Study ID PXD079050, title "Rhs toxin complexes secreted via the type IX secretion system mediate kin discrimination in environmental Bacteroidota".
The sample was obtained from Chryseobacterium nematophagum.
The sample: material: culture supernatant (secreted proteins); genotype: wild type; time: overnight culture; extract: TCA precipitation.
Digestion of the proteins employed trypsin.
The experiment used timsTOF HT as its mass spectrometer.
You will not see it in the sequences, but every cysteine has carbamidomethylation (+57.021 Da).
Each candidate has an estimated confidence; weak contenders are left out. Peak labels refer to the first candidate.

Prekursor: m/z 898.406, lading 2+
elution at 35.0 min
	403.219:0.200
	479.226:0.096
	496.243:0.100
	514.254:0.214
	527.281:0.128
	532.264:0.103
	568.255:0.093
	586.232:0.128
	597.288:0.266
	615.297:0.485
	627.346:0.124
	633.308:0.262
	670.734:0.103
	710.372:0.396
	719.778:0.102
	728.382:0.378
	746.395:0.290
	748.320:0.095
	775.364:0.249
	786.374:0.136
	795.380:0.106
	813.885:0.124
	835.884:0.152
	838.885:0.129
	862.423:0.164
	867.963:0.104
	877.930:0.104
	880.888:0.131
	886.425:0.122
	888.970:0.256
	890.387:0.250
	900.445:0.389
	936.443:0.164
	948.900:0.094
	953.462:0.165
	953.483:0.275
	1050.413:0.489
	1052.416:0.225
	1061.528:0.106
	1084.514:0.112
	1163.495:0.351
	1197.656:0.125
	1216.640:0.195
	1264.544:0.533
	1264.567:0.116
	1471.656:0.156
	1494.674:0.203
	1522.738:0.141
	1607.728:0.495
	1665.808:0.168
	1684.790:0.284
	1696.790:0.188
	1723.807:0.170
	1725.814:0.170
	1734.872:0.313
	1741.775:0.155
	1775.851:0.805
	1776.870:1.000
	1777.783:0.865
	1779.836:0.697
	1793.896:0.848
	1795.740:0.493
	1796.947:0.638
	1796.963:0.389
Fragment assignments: [(775.364, "y7+"), (890.387, "y8+ +D"), (1050.413, "y9+ +C"), (1163.495, "y10+ +I"), (1264.544, "y11+ +T"), (1607.728, "y14+ +LTE"), (403.219, "b4+"), (532.264, "b5+ +E"), (633.308, "b6+ +T"), (746.395, "b7+ +I"), (838.885, "y15-H2O++"), (514.254, "b5-H2O+"), (615.297, "b6-H2O+"), (728.382, "b7-H2O+")]
Peptide call: TSLTETICDDDLNGNK
Estimated confidence: very likely
Modified residues: only the fixed ones
Formula: C71H118N20O32S
Calculated monoisotopic mass: 1794.7942 Da
Intensity explained: 26%
Cleavages seen: 7 of 15
Protein's organism: Chryseobacterium nematophagum
Observed mass: 1794.797 Da
Order not fixed by the main ion series: T1-S2, L3-T4, D10-K16